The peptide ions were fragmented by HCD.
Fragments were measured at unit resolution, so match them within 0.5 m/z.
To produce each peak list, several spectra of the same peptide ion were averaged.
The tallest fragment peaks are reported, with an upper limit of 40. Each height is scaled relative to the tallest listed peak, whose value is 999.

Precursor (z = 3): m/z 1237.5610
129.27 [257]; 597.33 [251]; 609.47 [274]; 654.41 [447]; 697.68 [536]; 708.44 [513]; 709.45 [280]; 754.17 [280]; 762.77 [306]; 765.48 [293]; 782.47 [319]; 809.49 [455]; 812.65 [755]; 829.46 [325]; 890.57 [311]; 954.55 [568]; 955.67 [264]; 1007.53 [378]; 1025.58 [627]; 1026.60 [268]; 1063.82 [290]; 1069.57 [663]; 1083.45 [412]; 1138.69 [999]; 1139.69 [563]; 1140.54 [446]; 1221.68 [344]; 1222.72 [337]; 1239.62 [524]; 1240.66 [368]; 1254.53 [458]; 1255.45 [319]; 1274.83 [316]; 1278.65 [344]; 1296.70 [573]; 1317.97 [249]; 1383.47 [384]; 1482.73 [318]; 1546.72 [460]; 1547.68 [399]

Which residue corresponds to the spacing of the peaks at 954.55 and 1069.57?
The residue mass of aspartate (D) is 115.03, which matches the gap of 115.02.

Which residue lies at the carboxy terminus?
Lysine, written K.

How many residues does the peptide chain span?
Peptide length = 34 residues.

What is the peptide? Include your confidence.
HTLQEVTSEITGPMVVEDVVYENADGDQGSM[+15.9949]SEK
Match confidence: very strong
Alternative assignments: none close

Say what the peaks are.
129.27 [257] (y1-H2O); 597.33 [251] (y5); 609.47 [274] (b5); 654.41 [447] (y6); 697.68 [536] (b13++); 708.44 [513] (b6); 709.45 [280] (b6 isotope); 754.17 [280] (b14-H2O++); 762.77 [306] (none); 765.48 [293] (y7-NH3); 782.47 [319] (y7); 809.49 [455] (b7); 812.65 [755] (b15++); 829.46 [325] (none); 890.57 [311] (none); 954.55 [568] (y9); 955.67 [264] (y9 isotope); 1007.53 [378] (b9-H2O); 1025.58 [627] (b9); 1026.60 [268] (b9 isotope); 1063.82 [290] (none); 1069.57 [663] (y10); 1083.45 [412] (b20++); 1138.69 [999] (b10); 1139.69 [563] (b10 isotope); 1140.54 [446] (y11); 1221.68 [344] (b11-H2O); 1222.72 [337] (none); 1239.62 [524] (b11); 1240.66 [368] (b11 isotope); 1254.53 [458] (y12); 1255.45 [319] (y12 isotope); 1274.83 [316] (none); 1278.65 [344] (none); 1296.70 [573] (b12); 1317.97 [249] (none); 1383.47 [384] (y13); 1482.73 [318] (none); 1546.72 [460] (y14); 1547.68 [399] (y14 isotope)

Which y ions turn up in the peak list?
y5, y6, y7, y9, y10, y11, y12, y13 and y14.

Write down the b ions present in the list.
b5, b6, b7, b9, b10, b11, b12, b13, b15 and b20.

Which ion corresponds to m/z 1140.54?
The ion y11 gives the peak at m/z 1140.54; it corresponds to the last 11 residues (ADGDQGSMSEK), charge 1+.